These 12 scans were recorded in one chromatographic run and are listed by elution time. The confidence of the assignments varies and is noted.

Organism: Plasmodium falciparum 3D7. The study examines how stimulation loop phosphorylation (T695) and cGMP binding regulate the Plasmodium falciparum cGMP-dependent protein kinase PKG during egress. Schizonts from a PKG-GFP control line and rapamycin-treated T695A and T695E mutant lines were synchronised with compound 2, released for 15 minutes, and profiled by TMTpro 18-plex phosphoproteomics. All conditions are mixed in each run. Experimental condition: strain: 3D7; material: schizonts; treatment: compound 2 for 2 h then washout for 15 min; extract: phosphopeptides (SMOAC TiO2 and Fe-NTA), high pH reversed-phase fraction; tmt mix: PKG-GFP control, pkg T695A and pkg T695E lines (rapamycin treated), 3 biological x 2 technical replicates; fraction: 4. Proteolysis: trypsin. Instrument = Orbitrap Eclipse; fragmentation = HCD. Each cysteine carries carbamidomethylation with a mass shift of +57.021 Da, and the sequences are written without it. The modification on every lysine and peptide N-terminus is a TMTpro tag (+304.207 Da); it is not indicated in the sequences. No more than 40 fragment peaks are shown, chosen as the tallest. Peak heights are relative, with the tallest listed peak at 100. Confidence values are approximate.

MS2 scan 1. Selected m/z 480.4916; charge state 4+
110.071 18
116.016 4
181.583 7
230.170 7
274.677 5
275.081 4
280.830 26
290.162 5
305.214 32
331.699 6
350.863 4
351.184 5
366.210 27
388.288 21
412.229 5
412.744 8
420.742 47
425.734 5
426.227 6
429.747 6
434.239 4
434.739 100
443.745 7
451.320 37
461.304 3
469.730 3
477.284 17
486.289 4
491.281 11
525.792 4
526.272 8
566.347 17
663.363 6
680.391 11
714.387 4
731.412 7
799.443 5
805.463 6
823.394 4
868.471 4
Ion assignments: [(110.071, "immonium H"), (274.677, "b2(2+)"), (275.081, "int CN"), (305.214, "intact tag"), (331.699, "b3(2+)"), (366.210, "b4-H3PO4(2+)"), (434.739, "b5-H3PO4(2+)"), (451.320, "y1"), (491.281, "b6-H3PO4(2+)"), (566.347, "y2"), (663.363, "y3-NH3"), (680.391, "y3"), (731.412, "b4-H3PO4"), (823.394, "y4-NH3"), (868.471, "b5-H3PO4")]
Plausible peptides:
1. SRNS(+79.97)HICNDK - 95%
Chemical formula: C63[13C]14H130N21[15N]4O27PS | Precursor mass error: -0.2 ppm | Explained intensity: 56% | Residues whose order the peaks leave open: S1-R2, S4-C7

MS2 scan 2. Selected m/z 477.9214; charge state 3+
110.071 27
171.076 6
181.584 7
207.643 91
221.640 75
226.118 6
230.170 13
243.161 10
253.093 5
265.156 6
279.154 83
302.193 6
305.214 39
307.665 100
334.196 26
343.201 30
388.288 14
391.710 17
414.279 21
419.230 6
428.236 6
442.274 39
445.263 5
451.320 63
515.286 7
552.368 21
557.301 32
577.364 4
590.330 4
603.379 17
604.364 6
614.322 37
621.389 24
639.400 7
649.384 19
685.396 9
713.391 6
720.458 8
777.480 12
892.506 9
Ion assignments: [(110.071, "immonium H"), (221.640, "b1(2+)"), (279.154, "b2(2+)"), (305.214, "intact tag"), (307.665, "b3(2+)"), (391.710, "b5-H3PO4(2+)"), (414.279, "a1"), (442.274, "b1"), (445.263, "parent-H3PO4(3+)"), (451.320, "y1"), (552.368, "y2"), (557.301, "b2"), (614.322, "b3"), (621.389, "y3-H3PO4"), (685.396, "a4"), (713.391, "b4"), (720.458, "y4-H3PO4"), (777.480, "y5-H3PO4"), (892.506, "y6-H3PO4")]
Plausible peptides:
1. HDGVS(+79.97)TK - 99%
Chemical formula: C46[13C]14H101N12[15N]4O21P | Precursor mass error: +0.5 ppm | Explained intensity: 68% | Residues whose order the peaks leave open: none

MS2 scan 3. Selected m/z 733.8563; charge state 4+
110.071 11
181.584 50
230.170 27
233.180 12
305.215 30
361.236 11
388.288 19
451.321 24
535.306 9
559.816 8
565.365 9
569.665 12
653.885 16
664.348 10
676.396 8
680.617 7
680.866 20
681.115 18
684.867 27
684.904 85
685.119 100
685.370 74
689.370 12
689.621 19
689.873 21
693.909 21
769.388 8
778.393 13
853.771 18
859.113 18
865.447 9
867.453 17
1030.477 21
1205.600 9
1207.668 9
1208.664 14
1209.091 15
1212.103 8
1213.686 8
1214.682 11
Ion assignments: [(110.071, "immonium H"), (305.215, "intact tag"), (361.236, "y3(2+)"), (451.321, "y1"), (535.306, "b2"), (559.816, "y7-H3PO4(2+)"), (565.365, "y2"), (664.348, "b3"), (778.393, "b4"), (1030.477, "b6")]
Plausible peptides:
1. TEENHDSKS(+79.97)VS(+79.97)NDRNK - 55%
2. TEENHDS(+79.97)KSVS(+79.97)NDRNK - 30%
The doubt is over which residue is modified.

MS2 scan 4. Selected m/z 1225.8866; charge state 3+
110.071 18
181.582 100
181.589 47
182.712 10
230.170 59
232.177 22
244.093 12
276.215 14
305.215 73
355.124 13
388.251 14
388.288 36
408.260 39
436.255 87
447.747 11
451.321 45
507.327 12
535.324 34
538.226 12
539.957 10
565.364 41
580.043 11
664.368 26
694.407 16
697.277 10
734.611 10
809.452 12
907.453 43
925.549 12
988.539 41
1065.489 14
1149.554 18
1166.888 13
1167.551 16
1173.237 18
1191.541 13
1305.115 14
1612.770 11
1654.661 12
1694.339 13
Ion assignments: [(110.071, "immonium H"), (244.093, "int DAG"), (305.215, "intact tag"), (408.260, "a1"), (436.255, "b1"), (451.321, "y1"), (507.327, "a2"), (535.324, "b2"), (565.364, "y2"), (664.368, "b3"), (694.407, "y3"), (907.453, "b5"), (988.539, "y6-CH4SO"), (1149.554, "b8")]
Plausible peptides:
1. MVEQDAGNVHS(+79.97)NNRDQNSNEPM(+15.99)NENK - 55%
2. MVEQDAGNVHSNNRDQNS(+79.97)NEPM(+15.99)NENK - 30%
The doubt is over which residue is modified.

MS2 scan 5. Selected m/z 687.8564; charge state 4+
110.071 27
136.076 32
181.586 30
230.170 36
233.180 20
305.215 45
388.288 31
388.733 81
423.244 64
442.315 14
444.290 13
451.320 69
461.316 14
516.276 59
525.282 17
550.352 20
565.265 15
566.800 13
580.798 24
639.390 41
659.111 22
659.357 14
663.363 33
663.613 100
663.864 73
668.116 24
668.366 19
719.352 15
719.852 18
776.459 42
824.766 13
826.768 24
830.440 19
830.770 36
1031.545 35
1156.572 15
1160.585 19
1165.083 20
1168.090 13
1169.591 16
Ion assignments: [(136.076, "immonium Y"), (305.215, "intact tag"), (388.733, "b4(2+)"), (423.244, "b5-H3PO4(2+)"), (442.315, "y2(2+)"), (451.320, "y1"), (461.316, "b1"), (516.276, "b7-H3PO4(2+)"), (550.352, "y4(2+)"), (565.265, "b7(2+)"), (580.798, "b8-H3PO4(2+)"), (663.363, "parent-H3PO4(4+)"), (663.613, "parent-H3PO4(4+)+i"), (663.864, "parent-H3PO4(4+)+2i"), (719.352, "b10-H3PO4(2+)"), (719.852, "b10-H3PO4(2+)+i"), (776.459, "b4"), (1031.545, "b7-H3PO4"), (1160.585, "b8-H3PO4")]
Plausible peptides:
1. RISDS(+79.97)ADEYNNSEKK - 99%
Chemical formula: C95[13C]21H190N25[15N]6O42P | Precursor mass error: +0.6 ppm | Explained intensity: 62% | Residues whose order the peaks leave open: I2-D4, S5-D7, E8-N11, S12-E13

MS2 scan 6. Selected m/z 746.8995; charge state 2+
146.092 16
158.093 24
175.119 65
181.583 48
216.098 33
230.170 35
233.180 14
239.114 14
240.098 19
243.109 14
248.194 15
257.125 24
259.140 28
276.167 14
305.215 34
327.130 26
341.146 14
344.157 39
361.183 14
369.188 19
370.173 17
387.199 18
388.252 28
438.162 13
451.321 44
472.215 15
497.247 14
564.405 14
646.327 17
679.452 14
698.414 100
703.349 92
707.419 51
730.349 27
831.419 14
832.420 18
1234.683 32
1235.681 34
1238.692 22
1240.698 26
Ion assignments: [(305.215, "intact tag"), (451.321, "y1"), (564.405, "y2"), (831.419, "b5-H3PO4")]
Plausible peptides:
1. T(+79.97)EAENIK - 90%
Chemical formula: C49[13C]14H108N11[15N]4O23P | Precursor mass error: +0.9 ppm | Explained intensity: 9% | Residues whose order the peaks leave open: T1-N5

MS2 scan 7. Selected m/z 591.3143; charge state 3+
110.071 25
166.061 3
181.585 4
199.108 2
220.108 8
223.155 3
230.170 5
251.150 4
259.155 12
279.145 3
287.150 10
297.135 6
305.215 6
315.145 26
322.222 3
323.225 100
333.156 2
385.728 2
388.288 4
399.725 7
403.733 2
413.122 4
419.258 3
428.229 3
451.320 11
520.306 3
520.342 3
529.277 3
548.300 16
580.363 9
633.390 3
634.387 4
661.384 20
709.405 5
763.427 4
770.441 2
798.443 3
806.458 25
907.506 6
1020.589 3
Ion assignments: [(110.071, "immonium H"), (305.215, "intact tag"), (399.725, "b4(2+)"), (419.258, "b1"), (451.320, "y1"), (520.306, "a2"), (520.342, "y2-H3PO4"), (548.300, "b2"), (633.390, "a3"), (634.387, "y3-H3PO4"), (661.384, "b3"), (763.427, "y4-H3PO4"), (798.443, "b4")]
Plausible peptides:
1. NELHIENS(+79.97)K - 99%
Chemical formula: C61[13C]14H125N16[15N]4O26P | Precursor mass error: +2.7 ppm | Explained intensity: 30% | Residues whose order the peaks leave open: I5-S8

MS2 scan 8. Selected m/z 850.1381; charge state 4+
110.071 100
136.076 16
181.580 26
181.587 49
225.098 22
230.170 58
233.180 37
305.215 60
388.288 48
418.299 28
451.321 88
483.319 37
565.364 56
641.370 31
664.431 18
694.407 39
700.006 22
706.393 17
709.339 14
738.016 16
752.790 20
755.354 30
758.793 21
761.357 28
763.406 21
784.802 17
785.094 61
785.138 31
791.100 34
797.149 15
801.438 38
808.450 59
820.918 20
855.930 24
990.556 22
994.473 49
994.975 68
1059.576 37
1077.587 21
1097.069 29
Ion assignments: [(110.071, "immonium H"), (136.076, "immonium Y"), (225.098, "int HS"), (305.215, "intact tag"), (418.299, "b1"), (451.321, "y1"), (483.319, "b3(2+)"), (565.364, "y2"), (641.370, "b6(2+)"), (694.407, "y3"), (763.406, "b8(2+)"), (808.450, "y4"), (820.918, "b9(2+)"), (990.556, "y6-H3PO4"), (994.473, "b12-H3PO4(2+)"), (994.975, "b12-H3PO4(2+)+i"), (1077.587, "y7-H3PO4")]
Plausible peptides:
1. IKDSNDEDDS(+79.97)YDHSS(+79.97)INENK - 85%
2. IKDSNDEDDS(+79.97)YDHS(+79.97)SINENK - 5%
3. IKDSNDEDDSY(+79.97)DHSS(+79.97)INENK - 5%
The doubt is over which residue is modified.
Chemical formula: C117[13C]21H218N30[15N]6O58P2 | Precursor mass error: +0.5 ppm | Explained intensity: 52% | Residues whose order the peaks leave open: K2-D3, S4-D6, E7-D8, S10-I16

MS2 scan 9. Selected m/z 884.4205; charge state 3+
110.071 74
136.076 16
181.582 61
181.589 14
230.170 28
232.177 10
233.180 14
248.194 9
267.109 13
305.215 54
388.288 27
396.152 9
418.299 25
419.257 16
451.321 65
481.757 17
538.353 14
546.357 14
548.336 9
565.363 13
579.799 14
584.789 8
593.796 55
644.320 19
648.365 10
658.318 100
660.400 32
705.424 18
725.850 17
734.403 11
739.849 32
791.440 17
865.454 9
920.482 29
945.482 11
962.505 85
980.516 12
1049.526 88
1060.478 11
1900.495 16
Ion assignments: [(110.071, "immonium H"), (136.076, "immonium Y"), (267.109, "int EH"), (305.215, "intact tag"), (396.152, "int EEH"), (418.299, "b1"), (451.321, "y1"), (481.757, "y6-H3PO4(2+)"), (546.357, "b2"), (548.336, "y2-NH3"), (565.363, "y2"), (584.789, "b7-H2O(2+)"), (593.796, "b7(2+)"), (658.318, "b8(2+)"), (660.400, "b3"), (705.424, "y4-H3PO4"), (739.849, "b9(2+)"), (791.440, "b4"), (865.454, "y5-H3PO4"), (920.482, "b5"), (962.505, "y6-H3PO4"), (1049.526, "b6"), (1060.478, "y6")]
Plausible peptides:
1. IQNMEEHEYIPCAS(+79.97)NK - 99%
Chemical formula: C98[13C]14H178N25[15N]4O38PS2 | Precursor mass error: -0.8 ppm | Explained intensity: 72% | Residues whose order the peaks leave open: P11-S14

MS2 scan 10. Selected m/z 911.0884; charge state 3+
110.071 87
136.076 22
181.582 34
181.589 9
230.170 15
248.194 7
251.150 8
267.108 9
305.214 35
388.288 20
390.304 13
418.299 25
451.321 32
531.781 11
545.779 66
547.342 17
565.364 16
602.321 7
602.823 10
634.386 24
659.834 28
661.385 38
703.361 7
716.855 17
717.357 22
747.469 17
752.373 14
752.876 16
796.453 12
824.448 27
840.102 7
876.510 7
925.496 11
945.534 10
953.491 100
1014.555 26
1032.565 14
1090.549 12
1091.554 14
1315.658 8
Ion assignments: [(110.071, "immonium H"), (136.076, "immonium Y"), (251.150, "int HI"), (267.108, "int EH"), (305.214, "intact tag"), (390.304, "a1"), (418.299, "b1"), (451.321, "y1"), (545.779, "b6(2+)"), (547.342, "b2"), (565.364, "y2"), (602.321, "b7(2+)"), (602.823, "b7(2+)+i"), (634.386, "y3-H3PO4"), (659.834, "b8(2+)"), (661.385, "b3"), (716.855, "b9(2+)"), (717.357, "b9(2+)+i"), (747.469, "y4-H3PO4"), (752.373, "b10(2+)"), (752.876, "b10(2+)+i"), (796.453, "a4"), (824.448, "b4"), (876.510, "y5-H3PO4"), (925.496, "a5"), (953.491, "b5"), (1090.549, "b6"), (1091.554, "b6+i")]
Plausible peptides:
1. IENYEHIDNASS(+79.97)EIS(+79.97)NK - 60%
2. IENYEHIDNAS(+79.97)SEIS(+79.97)NK - 35%
The doubt is over which residue is modified.

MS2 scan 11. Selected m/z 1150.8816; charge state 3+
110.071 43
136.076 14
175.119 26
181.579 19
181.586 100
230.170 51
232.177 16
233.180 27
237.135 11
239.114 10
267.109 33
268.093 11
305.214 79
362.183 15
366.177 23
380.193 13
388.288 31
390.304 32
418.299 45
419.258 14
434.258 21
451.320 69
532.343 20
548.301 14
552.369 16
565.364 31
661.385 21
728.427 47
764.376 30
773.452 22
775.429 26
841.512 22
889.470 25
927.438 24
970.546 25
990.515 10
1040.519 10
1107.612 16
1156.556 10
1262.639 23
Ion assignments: [(110.071, "immonium H"), (136.076, "immonium Y"), (237.135, "int VH"), (239.114, "int HE-CO"), (267.109, "int HE"), (305.214, "intact tag"), (362.183, "int HEI-H2O"), (366.177, "int EVH"), (380.193, "int HEI"), (390.304, "a1"), (418.299, "b1"), (451.320, "y1"), (532.343, "b2"), (565.364, "y2"), (661.385, "b3"), (728.427, "y3"), (775.429, "b4"), (841.512, "y4"), (889.470, "b5"), (970.546, "y5"), (990.515, "b6"), (1107.612, "y6")]
Plausible peptides:
1. INENNTS(+79.97)DIESDNGEVEVHEIYNK - 80%
2. INENNTSDIES(+79.97)DNGEVEVHEIYNK - 15%
The doubt is over which residue is modified.

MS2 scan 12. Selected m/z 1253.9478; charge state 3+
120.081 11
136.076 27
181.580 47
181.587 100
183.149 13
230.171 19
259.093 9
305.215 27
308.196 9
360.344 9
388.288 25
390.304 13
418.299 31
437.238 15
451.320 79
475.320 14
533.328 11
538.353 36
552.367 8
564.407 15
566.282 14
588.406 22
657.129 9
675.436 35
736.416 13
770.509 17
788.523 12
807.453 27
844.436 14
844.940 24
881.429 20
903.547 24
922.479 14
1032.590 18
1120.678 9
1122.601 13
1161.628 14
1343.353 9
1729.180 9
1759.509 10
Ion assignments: [(259.093, "int EE"), (305.215, "intact tag"), (308.196, "int LPP"), (390.304, "a1"), (418.299, "b1"), (437.238, "int PPLE"), (451.320, "y1"), (475.320, "b2"), (538.353, "y2"), (566.282, "int PPLEE"), (588.406, "b3"), (675.436, "b4"), (736.416, "y4-H3PO4"), (770.509, "b5-H2O"), (788.523, "b5"), (807.453, "y5-H3PO4"), (844.436, "y13-H3PO4(2+)"), (844.940, "y13-H3PO4(2+)+i"), (903.547, "b6"), (922.479, "y6-H3PO4"), (1032.590, "b7"), (1122.601, "y8-H3PO4"), (1161.628, "b8")]
Plausible peptides:
1. LGLSIDEEENNDIDLPPLEETVDAT(+79.97)DSK - 99%
Chemical formula: C145[13C]14H258N33[15N]4O64P | Precursor mass error: +1.5 ppm | Explained intensity: 58% | Residues whose order the peaks leave open: E9-D26